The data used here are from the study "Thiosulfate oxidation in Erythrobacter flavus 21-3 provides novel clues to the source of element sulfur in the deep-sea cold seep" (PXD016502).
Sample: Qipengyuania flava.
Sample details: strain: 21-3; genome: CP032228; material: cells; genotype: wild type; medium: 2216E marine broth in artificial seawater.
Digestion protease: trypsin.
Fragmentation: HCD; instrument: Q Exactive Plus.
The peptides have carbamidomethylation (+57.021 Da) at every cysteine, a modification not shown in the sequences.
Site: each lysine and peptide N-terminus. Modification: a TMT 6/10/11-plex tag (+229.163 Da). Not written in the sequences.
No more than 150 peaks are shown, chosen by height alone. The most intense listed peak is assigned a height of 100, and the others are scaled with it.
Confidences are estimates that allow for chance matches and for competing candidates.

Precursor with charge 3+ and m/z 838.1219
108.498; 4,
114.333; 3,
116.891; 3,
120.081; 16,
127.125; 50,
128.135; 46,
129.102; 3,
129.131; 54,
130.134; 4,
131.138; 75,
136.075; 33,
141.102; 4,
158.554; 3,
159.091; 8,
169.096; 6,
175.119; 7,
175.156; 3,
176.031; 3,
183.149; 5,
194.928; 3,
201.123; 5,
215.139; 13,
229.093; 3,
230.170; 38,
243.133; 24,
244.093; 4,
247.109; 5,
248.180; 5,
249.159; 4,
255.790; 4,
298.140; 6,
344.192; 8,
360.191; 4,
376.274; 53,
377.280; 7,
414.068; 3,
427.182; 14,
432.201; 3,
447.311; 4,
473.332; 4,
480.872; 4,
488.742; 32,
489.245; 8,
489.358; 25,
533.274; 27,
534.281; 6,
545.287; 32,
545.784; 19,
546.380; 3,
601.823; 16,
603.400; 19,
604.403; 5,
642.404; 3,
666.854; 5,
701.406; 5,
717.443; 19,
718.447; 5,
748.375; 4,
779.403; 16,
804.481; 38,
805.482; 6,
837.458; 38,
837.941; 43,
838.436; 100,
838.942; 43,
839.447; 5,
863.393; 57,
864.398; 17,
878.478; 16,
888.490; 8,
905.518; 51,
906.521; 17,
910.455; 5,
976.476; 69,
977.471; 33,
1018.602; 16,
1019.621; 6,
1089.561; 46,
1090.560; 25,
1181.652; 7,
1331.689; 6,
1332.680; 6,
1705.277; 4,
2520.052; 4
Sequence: TSN[+0.9840]GSADLIIEYITSNNLK
Probability: 0.95
Other possibilities: nothing close
Modified residues: deamidation on N3
Theoretical neutral mass: 2511.3474 Da
Backbone bonds with an ion: 13 of 18
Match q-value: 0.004
Neutral mass: 2511.344 Da
Fragment annotation:
y1	376.274
y2	489.358
y3	603.400
y4	717.443
y5	804.481
y6	905.518
y7	1018.602
y8	1181.652
b3	533.274
b6	748.375
b7	863.393
b8	976.476
b9	1089.561
b11	1331.689
y6-NH3	888.490
int IT	215.139
int NN	229.093
int IE	243.133
immonium Y	136.075
intact tag	230.170
tag reporter	127.125
tag reporter	128.135
tag reporter	129.131
tag reporter	130.134
tag reporter	131.138
y1+i	377.280
b3+i	534.281
y3+i	604.403
y4+i	718.447
y5+i	805.482
b7+i	864.398
y6+i	906.521
b8+i	977.471
b9+i	1090.560